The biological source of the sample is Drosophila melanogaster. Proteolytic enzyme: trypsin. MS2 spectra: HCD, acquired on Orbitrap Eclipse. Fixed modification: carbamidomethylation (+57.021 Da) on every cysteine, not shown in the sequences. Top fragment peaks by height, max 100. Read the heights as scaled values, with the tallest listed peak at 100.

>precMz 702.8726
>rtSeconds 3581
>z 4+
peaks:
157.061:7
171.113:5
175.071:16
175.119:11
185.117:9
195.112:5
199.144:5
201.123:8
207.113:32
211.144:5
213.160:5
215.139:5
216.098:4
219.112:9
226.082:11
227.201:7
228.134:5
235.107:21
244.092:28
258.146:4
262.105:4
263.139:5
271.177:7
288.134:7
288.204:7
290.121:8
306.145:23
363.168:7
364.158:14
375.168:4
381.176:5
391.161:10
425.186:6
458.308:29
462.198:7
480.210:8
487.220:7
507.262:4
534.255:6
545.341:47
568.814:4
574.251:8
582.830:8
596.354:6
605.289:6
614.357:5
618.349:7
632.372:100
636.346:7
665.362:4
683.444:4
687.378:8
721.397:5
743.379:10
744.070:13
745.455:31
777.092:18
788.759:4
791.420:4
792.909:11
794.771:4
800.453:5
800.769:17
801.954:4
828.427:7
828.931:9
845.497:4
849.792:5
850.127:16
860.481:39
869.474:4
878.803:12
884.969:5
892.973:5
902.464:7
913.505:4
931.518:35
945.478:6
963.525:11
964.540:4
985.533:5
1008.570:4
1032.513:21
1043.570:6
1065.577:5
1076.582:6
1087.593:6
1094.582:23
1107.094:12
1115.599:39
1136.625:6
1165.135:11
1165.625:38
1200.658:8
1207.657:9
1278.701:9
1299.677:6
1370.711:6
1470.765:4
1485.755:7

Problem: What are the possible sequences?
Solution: SSSFAVGSFNYRKVLAYADLSSGILR, firm

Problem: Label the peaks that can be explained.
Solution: 157.061 [b2-H2O], 171.113 [int. AV], 175.071 [b2], 175.119 [y1], 201.123 [int. LS], 207.113 [int. SF-CO], 213.160 [int. VL], 219.112 [int. FA], 228.134 [int. AVG], 235.107 [int. SF], 244.092 [b3-H2O], 258.146 [int. SGI], 262.105 [b3], 271.177 [y2-NH3], 288.134 [int. SFA-H2O], 288.204 [y2], 306.145 [int. SFA], 391.161 [b4-H2O], 458.308 [y4], 462.198 [b5-H2O], 480.210 [b5], 545.341 [y5], 614.357 [y6-H2O], 632.372 [y6], 744.070 [y20^3+], 745.455 [y7], 777.092 [y21^3+], 800.769 [y22^3+], 849.792 [y23^3+], 850.127 [y23^3+ isotope], 860.481 [y8], 913.505 [y9-H2O], 931.518 [y9], 1032.513 [b19^2+], 1043.570 [y18^2+], 1076.582 [y10-H2O], 1094.582 [y10], 1107.094 [y20-NH3^2+], 1115.599 [y20^2+], 1165.135 [y21^2+], 1165.625 [y11], 1200.658 [y22^2+], 1278.701 [y12]

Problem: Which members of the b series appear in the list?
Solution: b2, b3, b5 and b19.

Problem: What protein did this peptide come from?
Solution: ER membrane protein complex subunit 1 (EMC1, Q9VHY6), residues 273 to 298.

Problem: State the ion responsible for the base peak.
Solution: The peak at m/z 632.372 belongs to y6, i.e. the last 6 residues (SSGILR), charge 1+.